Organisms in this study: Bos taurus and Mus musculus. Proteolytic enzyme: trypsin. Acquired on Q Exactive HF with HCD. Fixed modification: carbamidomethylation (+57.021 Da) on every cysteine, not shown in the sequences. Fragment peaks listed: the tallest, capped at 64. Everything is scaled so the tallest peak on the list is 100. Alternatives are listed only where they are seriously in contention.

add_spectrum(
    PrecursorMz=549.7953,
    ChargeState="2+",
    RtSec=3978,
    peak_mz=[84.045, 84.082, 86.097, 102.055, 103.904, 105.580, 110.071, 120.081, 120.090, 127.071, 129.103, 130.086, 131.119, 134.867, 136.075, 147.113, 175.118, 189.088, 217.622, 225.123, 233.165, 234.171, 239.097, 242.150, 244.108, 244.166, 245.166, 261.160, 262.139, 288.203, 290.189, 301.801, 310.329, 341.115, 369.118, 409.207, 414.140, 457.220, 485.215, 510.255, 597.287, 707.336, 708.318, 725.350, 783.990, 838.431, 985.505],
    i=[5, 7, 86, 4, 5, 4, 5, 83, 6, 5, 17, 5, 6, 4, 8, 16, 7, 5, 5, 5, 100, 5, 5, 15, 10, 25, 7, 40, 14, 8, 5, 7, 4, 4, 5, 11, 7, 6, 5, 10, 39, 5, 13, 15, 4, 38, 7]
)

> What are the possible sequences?
LFLQSTFDK, 0.99

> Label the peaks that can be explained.
84.045: Q-17 immonium, 84.082: K-17 immonium, 86.097: L/I immonium, 120.081: F immonium, 129.103: y_1-18, 130.086: y_1-17, 147.113: y_1, 189.088: int ST, 233.165: a_2, 242.150: int LQ, 261.160: b_2, 262.139: y_2, 409.207: y_3, 510.255: y_4, 597.287: y_5, 707.336: y_6-18, 708.318: y_6-17, 725.350: y_6, 838.431: y_7, 985.505: y_8